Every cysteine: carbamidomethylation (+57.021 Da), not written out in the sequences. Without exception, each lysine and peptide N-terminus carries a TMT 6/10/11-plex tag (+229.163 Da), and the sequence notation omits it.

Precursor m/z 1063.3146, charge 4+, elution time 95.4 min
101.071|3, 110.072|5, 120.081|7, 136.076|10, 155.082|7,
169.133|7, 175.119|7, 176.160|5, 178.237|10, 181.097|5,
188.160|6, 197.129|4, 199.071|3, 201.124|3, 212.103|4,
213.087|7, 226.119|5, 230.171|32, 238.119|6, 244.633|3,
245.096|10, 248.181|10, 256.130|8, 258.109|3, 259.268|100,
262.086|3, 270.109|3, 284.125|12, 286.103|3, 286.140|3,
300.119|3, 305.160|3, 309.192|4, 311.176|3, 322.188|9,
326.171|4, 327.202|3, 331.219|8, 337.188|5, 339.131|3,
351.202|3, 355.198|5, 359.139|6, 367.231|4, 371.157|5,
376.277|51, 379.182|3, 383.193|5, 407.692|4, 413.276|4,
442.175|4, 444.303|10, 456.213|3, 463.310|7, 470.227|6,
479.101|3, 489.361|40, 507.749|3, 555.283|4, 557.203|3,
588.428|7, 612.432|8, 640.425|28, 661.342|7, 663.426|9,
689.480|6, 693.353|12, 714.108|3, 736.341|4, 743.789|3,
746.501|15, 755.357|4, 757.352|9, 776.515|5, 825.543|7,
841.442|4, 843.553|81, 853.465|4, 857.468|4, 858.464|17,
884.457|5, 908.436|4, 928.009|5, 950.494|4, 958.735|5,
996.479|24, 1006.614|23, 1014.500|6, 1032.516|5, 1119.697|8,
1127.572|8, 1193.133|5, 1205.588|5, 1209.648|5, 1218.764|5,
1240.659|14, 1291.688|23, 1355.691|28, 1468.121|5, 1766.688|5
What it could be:
1) HM[Oxidation]QNGVTLIDPM[Oxidation]NTYISPDAVIGSDTVIYPGTVIK (90%)
Elemental formula: C183[13C]8H307N43[15N]2O59S2 | Calculated mass: 4249.2056 Da | Share of listed intensity explained: 41% | Backbone bonds with an ion: 10 of 34 | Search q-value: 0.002 | From protein: Bifunctional protein GlmU (glmU, P14192) | Organism: Bacillus subtilis | Measured neutral mass: 4249.229 Da | Order not fixed by the main ion series: M2-T26
Peak annotations: 376.277 -> y1, 489.361 -> y2, 588.428 -> y3, 689.480 -> y4, 746.501 -> y5, 843.553 -> y6, 1006.614 -> y7, 1119.697 -> y8, 1218.764 -> y9, 367.231 -> b1, 825.543 -> y6-H2O, 413.276 -> y6-H2O 2+, 996.479 -> b7-NH3, 555.283 -> b8-NH3 2+, 238.119 -> int. PGT-H2O, 256.130 -> int. PGT, 284.125 -> int. PDA, 286.140 -> int. DAV, 300.119 -> int. SPD, 326.171 -> int. IDP, 355.198 -> int. PGTV, 359.139 -> int. PM[Oxidation]N, 371.157 -> int. SPDA, 383.193 -> int. PDAV, 101.071 -> imm. Q, 110.072 -> imm. H, 136.076 -> imm. Y, 230.171 -> whole tag

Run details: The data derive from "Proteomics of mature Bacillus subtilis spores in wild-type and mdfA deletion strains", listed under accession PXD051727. The sample analysed here came from Bacillus subtilis PY79. Recorded for this sample: strain: PY79; material: mature spores; extract: high pH reversed-phase peptide fraction; fraction: 4. The proteins were cleaved with trypsin. Spectrometer: Orbitrap Fusion.